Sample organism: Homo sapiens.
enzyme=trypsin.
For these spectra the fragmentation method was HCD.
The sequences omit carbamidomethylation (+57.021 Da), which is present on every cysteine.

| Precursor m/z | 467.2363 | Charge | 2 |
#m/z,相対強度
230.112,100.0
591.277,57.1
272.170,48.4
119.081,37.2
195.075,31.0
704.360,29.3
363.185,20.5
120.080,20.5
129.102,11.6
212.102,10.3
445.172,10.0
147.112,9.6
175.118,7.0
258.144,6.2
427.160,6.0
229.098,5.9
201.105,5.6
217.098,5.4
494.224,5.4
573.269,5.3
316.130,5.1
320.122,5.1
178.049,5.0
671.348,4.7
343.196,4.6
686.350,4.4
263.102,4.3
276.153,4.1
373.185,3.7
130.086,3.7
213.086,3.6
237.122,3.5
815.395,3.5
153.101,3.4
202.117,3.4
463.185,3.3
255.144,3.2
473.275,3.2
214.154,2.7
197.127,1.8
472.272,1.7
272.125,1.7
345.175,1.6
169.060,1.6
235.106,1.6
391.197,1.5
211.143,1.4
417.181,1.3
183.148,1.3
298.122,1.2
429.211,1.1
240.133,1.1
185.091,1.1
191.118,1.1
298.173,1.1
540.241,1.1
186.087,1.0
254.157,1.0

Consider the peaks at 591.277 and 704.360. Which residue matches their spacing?
The distance between the peaks is 113.083, which fits the residue mass of leucine or isoleucine (L/I), 113.084.

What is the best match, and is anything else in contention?
1. TQIPMSEK (99%)

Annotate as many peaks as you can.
{"y1": 147.112, "y2": 276.153, "y3": 363.185, "y4": 494.224, "y5": 591.277, "y6": 704.360, "b2": 230.112, "b3": 343.196, "y1-H2O": 129.102, "y1-NH3": 130.086, "y2-H2O": 258.144, "y3-H2O": 345.175, "y5-H2O": 573.269, "y6-H2O": 686.350, "y7-NH3": 815.395, "b2-H2O": 212.102, "b2-NH3": 213.086, "a2": 202.117, "int IP-CO": 183.148, "int PM-CO": 201.105, "int IP": 211.143, "int PM": 229.098, "int PMS-H2O": 298.122, "int PMS": 316.130, "int IPMS": 429.211, "int PMSE": 445.172}

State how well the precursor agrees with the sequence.
The calculated value is m/z 467.2391, and the resulting error is -6.1 ppm.

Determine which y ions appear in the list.
y1, y2, y3, y4, y5 and y6.

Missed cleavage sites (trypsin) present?
Missed cleavages: none.

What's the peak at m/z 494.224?
The peak at m/z 494.224 is the ion y4, which here means the last 4 residues (MSEK), charge 1+.